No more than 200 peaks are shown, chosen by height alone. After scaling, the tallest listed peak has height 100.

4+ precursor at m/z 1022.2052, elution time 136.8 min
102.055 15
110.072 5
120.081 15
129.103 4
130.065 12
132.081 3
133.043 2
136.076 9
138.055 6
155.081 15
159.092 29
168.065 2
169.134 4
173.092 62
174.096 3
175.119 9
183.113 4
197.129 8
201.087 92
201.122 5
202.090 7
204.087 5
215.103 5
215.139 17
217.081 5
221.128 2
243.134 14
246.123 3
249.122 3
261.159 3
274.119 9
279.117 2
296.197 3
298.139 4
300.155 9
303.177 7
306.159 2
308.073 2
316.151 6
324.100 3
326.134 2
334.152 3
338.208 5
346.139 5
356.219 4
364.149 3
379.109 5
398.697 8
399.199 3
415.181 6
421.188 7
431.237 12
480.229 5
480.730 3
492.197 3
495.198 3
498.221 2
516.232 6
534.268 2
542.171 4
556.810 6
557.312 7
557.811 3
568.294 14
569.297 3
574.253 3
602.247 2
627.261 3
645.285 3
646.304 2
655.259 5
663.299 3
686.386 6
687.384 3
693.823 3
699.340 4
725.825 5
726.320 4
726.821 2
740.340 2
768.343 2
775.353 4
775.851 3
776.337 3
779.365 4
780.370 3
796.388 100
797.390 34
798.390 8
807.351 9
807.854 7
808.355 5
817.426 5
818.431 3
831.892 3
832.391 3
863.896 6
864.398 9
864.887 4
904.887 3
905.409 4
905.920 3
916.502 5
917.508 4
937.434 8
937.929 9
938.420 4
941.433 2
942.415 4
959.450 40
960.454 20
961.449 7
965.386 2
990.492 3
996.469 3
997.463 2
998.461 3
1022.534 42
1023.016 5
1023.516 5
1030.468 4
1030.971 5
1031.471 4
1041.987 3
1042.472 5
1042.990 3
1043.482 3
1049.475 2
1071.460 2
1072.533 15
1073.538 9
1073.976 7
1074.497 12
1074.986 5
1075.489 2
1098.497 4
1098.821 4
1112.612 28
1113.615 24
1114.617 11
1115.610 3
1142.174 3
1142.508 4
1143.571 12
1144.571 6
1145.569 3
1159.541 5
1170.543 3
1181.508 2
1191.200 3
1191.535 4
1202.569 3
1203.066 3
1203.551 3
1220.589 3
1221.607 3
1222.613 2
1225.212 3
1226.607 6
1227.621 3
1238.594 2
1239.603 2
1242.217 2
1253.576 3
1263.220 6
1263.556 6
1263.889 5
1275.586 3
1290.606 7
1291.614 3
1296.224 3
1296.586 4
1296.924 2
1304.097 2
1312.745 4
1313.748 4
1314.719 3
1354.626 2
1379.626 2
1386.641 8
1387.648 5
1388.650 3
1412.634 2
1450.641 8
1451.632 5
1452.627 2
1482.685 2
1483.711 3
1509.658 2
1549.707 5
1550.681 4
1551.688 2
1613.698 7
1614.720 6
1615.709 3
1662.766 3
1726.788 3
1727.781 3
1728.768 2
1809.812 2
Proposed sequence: AEVDTFMFEGHDTTTSGISWFLYC[Carbamidomethyl]M[Oxidation]ALYPMHQQR
Est. probability: 0.99
Error: +0.6 ppm
Bond coverage: 22 of 33
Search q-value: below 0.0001
Protein match: Cytochrome P450 4B1 (Cyp4b1, Q64462)
Position in protein: 307-340
Species: Mus musculus
Precursor neutral mass: 4084.792 Da
Order not fixed by the main ion series: A1-E2, M7-H11, D12-I18
Ions assigned: {"796.388": "y6", "201.087": "b2", "173.092": "a2", "959.450": "y7", "797.390": "y6 iso1", "159.092": "W immonium", "960.454": "y7 iso1", "120.081": "F immonium", "102.055": "E immonium", "1072.533": "y8", "568.294": "y4", "1143.571": "y9", "431.237": "y3", "274.119": "internal SW", "175.119": "y1", "864.398": "y13++ iso1", "937.929": "y14++ iso1", "300.155": "b3", "1073.538": "y8 iso1", "136.076": "Y immonium", "807.351": "y12++", "1450.641": "y11", "798.390": "y6 iso2", "937.434": "y14++", "398.697": "y6++", "1386.641": "y11-CH4SO", "807.854": "y12++ iso1", "1290.606": "y10", "421.188": "internal SWF", "1613.698": "y12", "961.449": "y7 iso2", "202.090": "b2 iso1", "303.177": "y2", "1073.976": "y16++", "415.181": "b4", "1144.571": "y9 iso1", "1226.607": "y10-CH4SO", "316.151": "internal VDT", "863.896": "y13++", "516.232": "b5", "346.139": "internal DTF-H2O", "1387.648": "y11-CH4SO iso1", "110.072": "H immonium", "217.081": "internal DT", "201.122": "internal IS", "379.109": "internal C[Carbamidomethyl]M[Oxidation]A", "215.103": "internal VD", "480.229": "y7++", "1549.707": "y12-CH4SO", "808.355": "y12++ iso2", "1451.632": "y11 iso1", "725.825": "y11++", "1030.971": "y15++ iso1", "1031.471": "y15++ iso2", "183.113": "internal IS-H2O", "699.340": "y5", "726.320": "y11++ iso1", "298.139": "internal VDT-H2O", "1030.468": "y15++", "779.365": "y6-NH3", "542.171": "internal YC[Carbamidomethyl]M[Oxidation]A", "775.353": "y12-CH4SO++", "174.096": "a2 iso1", "364.149": "internal DTF", "1227.621": "y10-CH4SO iso1", "1291.614": "y10 iso1", "1041.987": "y16-CH4SO++", "831.892": "y13-CH4SO++", "1145.569": "y9 iso2", "246.123": "internal SW-CO", "492.197": "internal C[Carbamidomethyl]M[Oxidation]AL", "249.122": "internal TF", "832.391": "y13-CH4SO++ iso1", "693.823": "y11-CH4SO++", "1727.781": "y13 iso1", "261.159": "internal FL", "569.297": "y4 iso1", "399.199": "y6++ iso1", "1726.788": "y13", "480.730": "y7++ iso1", "334.152": "internal WF", "663.299": "b6", "780.370": "y6-NH3 iso1", "1388.650": "y11-CH4SO iso2", "645.285": "b6-H2O", "324.100": "internal YC[Carbamidomethyl]", "775.851": "y12-CH4SO++ iso1", "498.221": "b5-H2O", "221.128": "internal TF-CO", "308.073": "internal C[Carbamidomethyl]M[Oxidation]", "726.821": "y11++ iso2", "133.043": "C(cam) immonium", "306.159": "internal WF-CO", "1452.627": "y11 iso2", "941.433": "y23+++", "279.117": "internal FM", "534.268": "internal ISWF"}

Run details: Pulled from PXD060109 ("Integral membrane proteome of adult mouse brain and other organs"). Species of origin: Mus musculus. Sample details: genotype: wild type; material: kidney; extract: integral membrane fraction (carbonate-extracted); time: adult. Protease used: trypsin.